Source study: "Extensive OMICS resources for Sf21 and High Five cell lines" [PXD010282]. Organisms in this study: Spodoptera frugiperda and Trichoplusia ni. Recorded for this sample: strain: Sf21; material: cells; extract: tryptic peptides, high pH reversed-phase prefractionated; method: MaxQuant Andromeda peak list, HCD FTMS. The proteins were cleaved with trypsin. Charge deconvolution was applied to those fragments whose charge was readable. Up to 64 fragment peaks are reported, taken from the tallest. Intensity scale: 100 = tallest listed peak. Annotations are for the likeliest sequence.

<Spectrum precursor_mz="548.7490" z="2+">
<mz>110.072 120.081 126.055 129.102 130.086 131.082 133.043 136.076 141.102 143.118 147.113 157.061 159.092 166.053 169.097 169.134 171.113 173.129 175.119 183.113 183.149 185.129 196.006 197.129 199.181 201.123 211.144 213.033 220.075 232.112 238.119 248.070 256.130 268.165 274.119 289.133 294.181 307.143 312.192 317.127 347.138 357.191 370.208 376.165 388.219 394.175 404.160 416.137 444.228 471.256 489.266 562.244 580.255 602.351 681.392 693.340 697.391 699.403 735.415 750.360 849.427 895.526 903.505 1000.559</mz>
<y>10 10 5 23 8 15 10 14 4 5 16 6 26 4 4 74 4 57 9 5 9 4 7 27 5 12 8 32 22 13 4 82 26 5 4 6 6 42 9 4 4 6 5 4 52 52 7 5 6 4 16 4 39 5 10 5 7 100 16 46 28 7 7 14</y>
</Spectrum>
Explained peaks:
- y1+ +K, 147.113
- y2+ +C[+57.0215], 307.143
- y3+ +S, 394.175
- y4+ +W, 580.255
- y5+ +I, 693.340
- y6+ +G, 750.360
- y7+ +V, 849.427
- b2+ +SC[+57.0215], 248.070
- b3+ +V, 347.138
- b4+ +G, 404.160
- y1-H2O+, 129.102
- y1-NH3+, 130.086
- y2-H2O+, 289.133
- y3-H2O+, 376.165
- y4-H2O+, 562.244
- a2+, 220.075
- int(C[+57.0215]VG), 317.127
- int(GIW), 357.191
- immonium C(cam), 133.043
- immonium W, 159.092
Best candidate: SC[+57.0215]VGIWSC[+57.0215]K, probability 99%
PTMs: carbamidomethylation on C2 and carbamidomethylation on C8
Formula: C46H73N13O14S2
Theoretical neutral mass: 1095.4841 Da
Bonds covered: 7 of 8
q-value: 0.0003
From protein: Ribosomal protein L37A (LOC118272060, Q962S6)
Position in protein: 50-58
Taxon: Spodoptera frugiperda
Order taken from the database: S1-C2